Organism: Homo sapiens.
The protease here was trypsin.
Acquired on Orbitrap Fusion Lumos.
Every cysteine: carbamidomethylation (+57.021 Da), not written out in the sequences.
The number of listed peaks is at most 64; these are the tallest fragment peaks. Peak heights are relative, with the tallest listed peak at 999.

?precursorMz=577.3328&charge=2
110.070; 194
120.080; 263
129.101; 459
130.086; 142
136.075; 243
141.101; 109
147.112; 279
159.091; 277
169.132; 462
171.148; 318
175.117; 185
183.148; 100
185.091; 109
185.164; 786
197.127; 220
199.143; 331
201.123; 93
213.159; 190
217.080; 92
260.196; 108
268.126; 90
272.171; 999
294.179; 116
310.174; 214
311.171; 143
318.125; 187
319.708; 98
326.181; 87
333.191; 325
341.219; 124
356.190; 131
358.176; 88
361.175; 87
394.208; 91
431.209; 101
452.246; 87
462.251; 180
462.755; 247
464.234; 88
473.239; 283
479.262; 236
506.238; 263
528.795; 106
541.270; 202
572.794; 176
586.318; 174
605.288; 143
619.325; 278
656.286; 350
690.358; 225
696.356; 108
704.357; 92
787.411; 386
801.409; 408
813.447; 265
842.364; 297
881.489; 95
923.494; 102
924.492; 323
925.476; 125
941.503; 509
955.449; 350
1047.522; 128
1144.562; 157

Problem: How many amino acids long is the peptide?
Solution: 9 residues long.

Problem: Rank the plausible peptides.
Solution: VIQNIIYYK
Reliability: firm

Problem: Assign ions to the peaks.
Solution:
147.112: y1
310.174: y2
473.239: y3
586.318: y4
813.447: y6
941.503: y7
213.159: b2
341.219: b3
129.101: y1-H2O
130.086: y1-NH3
185.164: a2
356.190: internal IQN
136.075: imm(Y)